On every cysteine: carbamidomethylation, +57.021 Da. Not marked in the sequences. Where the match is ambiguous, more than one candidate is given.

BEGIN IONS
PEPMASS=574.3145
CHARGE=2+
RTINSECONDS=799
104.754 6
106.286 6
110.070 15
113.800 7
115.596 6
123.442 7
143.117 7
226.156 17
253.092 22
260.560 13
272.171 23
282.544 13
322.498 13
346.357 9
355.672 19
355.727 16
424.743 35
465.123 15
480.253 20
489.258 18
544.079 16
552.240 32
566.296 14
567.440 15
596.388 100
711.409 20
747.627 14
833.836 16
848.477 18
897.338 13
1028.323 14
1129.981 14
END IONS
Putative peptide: GIEHDPVKPR
Match probability: 99%
Competing matches: none close
PTMs: none | Bond coverage: 5 of 9 | Measured neutral mass: 1146.614 Da
Marked peaks:
y2	272.171
y5	596.388
y6	711.409
y7	848.477
y7^2	424.743
y8^2	489.258
b5	552.240
y8-H2O^2	480.253
a2	143.117
KP internal	226.156
HD internal	253.092
imm(H)	110.070

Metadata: Recorded for this sample: run type: standard. Frag. method: HCD. The peptides are synthetic standards.